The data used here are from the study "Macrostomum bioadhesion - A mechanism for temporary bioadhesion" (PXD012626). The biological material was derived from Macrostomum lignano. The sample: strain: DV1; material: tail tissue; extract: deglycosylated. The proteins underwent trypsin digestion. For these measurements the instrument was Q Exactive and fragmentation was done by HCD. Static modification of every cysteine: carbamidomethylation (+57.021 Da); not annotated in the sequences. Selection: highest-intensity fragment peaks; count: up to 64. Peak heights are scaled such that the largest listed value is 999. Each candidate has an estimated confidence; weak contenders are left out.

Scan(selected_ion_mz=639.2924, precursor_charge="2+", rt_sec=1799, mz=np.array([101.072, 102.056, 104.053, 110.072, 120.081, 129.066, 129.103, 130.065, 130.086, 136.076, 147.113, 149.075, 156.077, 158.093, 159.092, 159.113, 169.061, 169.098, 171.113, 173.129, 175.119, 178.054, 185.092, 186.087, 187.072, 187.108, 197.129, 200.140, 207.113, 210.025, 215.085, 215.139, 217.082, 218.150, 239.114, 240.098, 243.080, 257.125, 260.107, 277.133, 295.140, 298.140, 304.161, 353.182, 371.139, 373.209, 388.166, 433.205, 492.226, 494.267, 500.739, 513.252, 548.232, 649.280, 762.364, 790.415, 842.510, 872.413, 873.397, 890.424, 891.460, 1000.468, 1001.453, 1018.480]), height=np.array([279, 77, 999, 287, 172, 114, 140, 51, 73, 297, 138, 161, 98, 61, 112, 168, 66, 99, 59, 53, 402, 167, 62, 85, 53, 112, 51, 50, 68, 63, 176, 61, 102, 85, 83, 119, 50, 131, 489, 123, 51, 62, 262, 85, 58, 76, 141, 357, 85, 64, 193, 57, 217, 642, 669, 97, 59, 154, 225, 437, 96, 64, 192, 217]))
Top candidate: GAMQQLTDEER (confidence 99%)
Modified residues: none | Molecular formula: C50H84N16O21S | Explained intensity: 62% | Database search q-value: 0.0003 | Neutral mass: 1276.570 Da
Peak identities: imm M at 104.053, y_6 at 762.364, y_5 at 649.280, b_3 at 260.107, y_7 at 890.424, y_1 at 175.119, y_3 at 433.205, a_2 at 101.072, y_2 at 304.161, y_7-NH3 at 873.397, y_4 at 548.232, y_8 at 1018.480, y_8-H2O++ at 500.739, y_8-NH3 at 1001.453, y_7-H2O at 872.413, b_4 at 388.166, int QQ at 257.125, b_2 at 129.066, int TD at 217.082, imm E at 102.056, y_8-H2O at 1000.468, int LT at 215.139, y_1-NH3 at 158.093, b_4-NH3 at 371.139, int LT-H2O at 197.129